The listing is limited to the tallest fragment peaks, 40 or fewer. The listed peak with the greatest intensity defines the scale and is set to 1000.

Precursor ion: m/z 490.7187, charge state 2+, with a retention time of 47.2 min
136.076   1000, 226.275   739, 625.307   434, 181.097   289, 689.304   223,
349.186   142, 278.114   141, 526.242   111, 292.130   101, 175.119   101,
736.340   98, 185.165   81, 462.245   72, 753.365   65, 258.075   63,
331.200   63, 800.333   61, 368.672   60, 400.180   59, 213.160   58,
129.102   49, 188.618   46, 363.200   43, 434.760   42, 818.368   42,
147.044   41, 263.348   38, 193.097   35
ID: YQYGM(+15.99)FR - very likely
Modified residues: oxidation on M5
Theoretical neutral mass: 979.4222 Da
Precursor error: +0.7 ppm
Matched intensity: 50%
Neutral mass: 979.423 Da
Residues whose order the peaks leave open: Y1-Q2, G4-F6
Ions assigned:
136.076   1000 immonium Y, 226.275   739 n/a, 625.307   434 y5-CH4SO, 181.097   289 n/a, 689.304   223 y5,
349.186   142 n/a, 278.114   141 n/a, 526.242   111 y4, 292.130   101 b2, 175.119   101 y1,
736.340   98 n/a, 185.165   81 n/a, 462.245   72 y4-CH4SO, 753.365   65 y6-CH4SO, 258.075   63 n/a,
331.200   63 n/a, 800.333   61 y6-NH3, 368.672   60 n/a, 400.180   59 n/a, 213.160   58 n/a,
129.102   49 n/a, 188.618   46 n/a, 363.200   43 n/a, 434.760   42 n/a, 818.368   42 n/a,
147.044   41 n/a, 263.348   38 n/a, 193.097   35 n/a

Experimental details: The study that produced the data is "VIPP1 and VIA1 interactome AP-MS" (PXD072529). The study covers Synechocystis sp. PCC 6803 and Chlamydomonas reinhardtii. Sample conditions: extract: co-immunoprecipitation eluate, in-gel trypsin digest. enzyme=trypsin. Fragmented by HCD.